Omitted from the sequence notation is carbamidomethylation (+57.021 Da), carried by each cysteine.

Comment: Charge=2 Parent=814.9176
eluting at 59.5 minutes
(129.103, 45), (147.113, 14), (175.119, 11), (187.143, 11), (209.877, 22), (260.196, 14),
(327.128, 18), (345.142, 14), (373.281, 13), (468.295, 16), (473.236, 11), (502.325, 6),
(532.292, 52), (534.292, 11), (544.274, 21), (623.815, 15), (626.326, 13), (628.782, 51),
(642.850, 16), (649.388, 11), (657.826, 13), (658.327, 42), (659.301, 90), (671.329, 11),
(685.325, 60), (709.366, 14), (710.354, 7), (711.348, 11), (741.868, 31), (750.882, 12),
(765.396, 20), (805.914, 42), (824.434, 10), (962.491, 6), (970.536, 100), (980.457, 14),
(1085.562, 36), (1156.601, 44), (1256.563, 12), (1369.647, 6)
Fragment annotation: 147.113 (y1) | 260.196 (y2) | 373.281 (y3) | 502.325 (y4) | 649.388 (y5) | 970.536 (y8) | 1085.562 (y9) | 1156.601 (y10) | 642.850 (y11(2+)) | 750.882 (y13(2+)) | 345.142 (b4) | 473.236 (b5) | 544.274 (b6) | 659.301 (b7) | 980.457 (b10) | 1256.563 (b12) | 628.782 (b12(2+)) | 1369.647 (b13) | 685.325 (b13(2+)) | 741.868 (b14(2+)) | 129.103 (y1-18) | 327.128 (b4-18) | 805.914 (precursor-18(2+)) | 711.348 (internal-PSHFEL)
Peptide candidates:
1. AGSEKADPSHFELLK - 0.99
Calculated monoisotopic mass: 1627.8206 Da
Precursor mass error: +0.0 ppm
Explained intensity: 72%
From protein: Ribosomal protein S6 kinase alpha-1 (RPS6KA1, Q15418)
Residues: 52-66
Taxon: Homo sapiens
Stretches of unproven order: A1-G2, S3-E4, P8-H10

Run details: Derived from Homo sapiens. Recorded for this sample: material: cultured breast cancer cells. Proteolysis: trypsin. For these spectra the fragmentation method was HCD.